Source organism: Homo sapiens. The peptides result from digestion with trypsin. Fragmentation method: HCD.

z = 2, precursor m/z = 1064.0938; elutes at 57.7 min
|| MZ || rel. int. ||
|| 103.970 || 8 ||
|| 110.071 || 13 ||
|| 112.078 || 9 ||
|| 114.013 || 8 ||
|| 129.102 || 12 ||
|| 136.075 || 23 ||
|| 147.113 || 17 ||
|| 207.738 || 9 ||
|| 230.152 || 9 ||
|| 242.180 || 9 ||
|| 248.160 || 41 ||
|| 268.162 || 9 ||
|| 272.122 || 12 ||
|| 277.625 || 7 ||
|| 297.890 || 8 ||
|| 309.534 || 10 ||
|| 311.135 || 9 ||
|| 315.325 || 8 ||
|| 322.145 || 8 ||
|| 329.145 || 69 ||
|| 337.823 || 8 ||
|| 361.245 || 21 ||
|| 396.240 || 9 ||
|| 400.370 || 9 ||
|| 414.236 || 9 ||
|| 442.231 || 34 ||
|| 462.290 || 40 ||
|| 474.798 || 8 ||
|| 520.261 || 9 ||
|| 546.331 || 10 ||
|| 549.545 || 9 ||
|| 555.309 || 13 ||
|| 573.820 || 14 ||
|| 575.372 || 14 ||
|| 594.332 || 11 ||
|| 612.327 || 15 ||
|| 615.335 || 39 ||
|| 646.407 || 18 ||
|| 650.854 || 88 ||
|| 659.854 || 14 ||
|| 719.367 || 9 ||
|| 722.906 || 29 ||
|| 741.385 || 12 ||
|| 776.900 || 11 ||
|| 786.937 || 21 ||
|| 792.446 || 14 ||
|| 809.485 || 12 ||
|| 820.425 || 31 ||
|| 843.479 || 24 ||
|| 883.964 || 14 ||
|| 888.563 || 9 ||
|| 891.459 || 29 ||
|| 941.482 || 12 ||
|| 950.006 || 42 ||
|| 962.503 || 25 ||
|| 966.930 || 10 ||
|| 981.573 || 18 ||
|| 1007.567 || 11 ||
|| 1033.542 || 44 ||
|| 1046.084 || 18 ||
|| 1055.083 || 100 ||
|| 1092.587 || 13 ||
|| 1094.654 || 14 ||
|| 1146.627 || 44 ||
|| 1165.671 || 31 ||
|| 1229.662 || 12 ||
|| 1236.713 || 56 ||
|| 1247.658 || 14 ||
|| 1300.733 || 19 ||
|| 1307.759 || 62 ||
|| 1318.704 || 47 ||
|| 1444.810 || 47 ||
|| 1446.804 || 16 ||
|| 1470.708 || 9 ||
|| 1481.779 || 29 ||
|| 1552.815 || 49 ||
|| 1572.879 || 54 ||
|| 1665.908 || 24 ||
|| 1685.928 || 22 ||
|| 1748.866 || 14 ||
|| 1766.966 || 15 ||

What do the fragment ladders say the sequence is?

The precursor is at m/z 1064.0938, its charge is 2+, and its neutral mass is 2126.173 Da.

Take water plus a proton (19.018) as the start and read the y series from the C-terminus:
y1 147.113: +128.095 = K
y2 248.160: +101.047 = T
y3 361.245: +113.085 = L/I
y4 462.290: +101.045 = T
y5 575.372: +113.082 = L/I
y6 646.407: +71.035 = A
y7 809.485: +163.078 = Y
y9 981.573: +172.088 = possibly A + T
y10 1094.654: +113.081 = L/I
y12 1236.713: +142.059 = maybe A + A
y13 1307.759: +71.046 = A
y14 1444.810: +137.051 = H
y(n) 1572.879: +128.069 = possibly Q, or A + G
From the last y ion to the whole peptide (MH+): 554.30 = an unresolved gap

b ions, from the N-terminus, starting at a proton (1.007):
b(n) 272.122: +271.115 = possibly D + R
b(n) 329.145: +57.023 = G
b(n) 442.231: +113.086 = L/I
b(n) 555.309: +113.078 = L/I
b(n) 612.327: +57.018 = G
b(n) 820.425: +208.098 = possibly A + H
b(n) 891.459: +71.034 = A
b(n) 962.503: +71.044 = A
b(n) 1033.542: +71.039 = A
b(n) 1146.627: +113.085 = L/I
b(n) 1247.658: +101.031 = T
b(n) 1318.704: +71.046 = A
b(n) 1481.779: +163.075 = Y
b(n) 1552.815: +71.036 = A
b(n) 1665.908: +113.093 = L/I
b(n) 1766.966: +101.058 = T
Whole peptide (MH+, less water) minus the last b ion: 342.20 = an unresolved gap

Between the cleavages of b 612.327 and y 1444.810, by the precursor mass: 71.05 = A

These steps get as far as <gap 271.115>GLLGAHAAALTAYALTLTK, leaving the gaps open. Any L could be I.

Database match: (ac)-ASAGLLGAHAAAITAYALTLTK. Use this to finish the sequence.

Gap 271.115 -> (ac)-ASA (271.117)
Its calculated mass is 2126.174 Da, and the precursor gives 2126.173.

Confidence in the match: firm
Fragment annotation: y1 (147.113), y2 (248.160), y3 (361.245), y4 (462.290), y5 (575.372), y6 (646.407), y7 (809.485), y9 (981.573), y10 (1094.654), y11 (1165.671), y12 (1236.713), y13 (1307.759), y14 (1444.810), y14^2 (722.906), y16 (1572.879), y16^2 (786.937), y17 (1685.928), y17^2 (843.479), y21^2 (1007.567), b3 (272.122), b4 (329.145), b5 (442.231), b6 (555.309), b7 (612.327), b9 (820.425), b10 (891.459), b11 (962.503), b12 (1033.542), b13 (1146.627), b13^2 (573.820), b14 (1247.658), b15 (1318.704), b15^2 (659.854), b16 (1481.779), b16^2 (741.385), b17 (1552.815), b17^2 (776.900), b18 (1665.908), b19 (1766.966), b19^2 (883.964), y1-H2O (129.102), y2-H2O (230.152), y7-NH3 (792.446), b4-H2O (311.135), b7-H2O (594.332), b14-H2O (1229.662), b14-H2O^2 (615.335), b15-H2O^2 (650.854), a5 (414.236), parent-H2O^2 (1055.083), immonium H (110.071), immonium Y (136.075)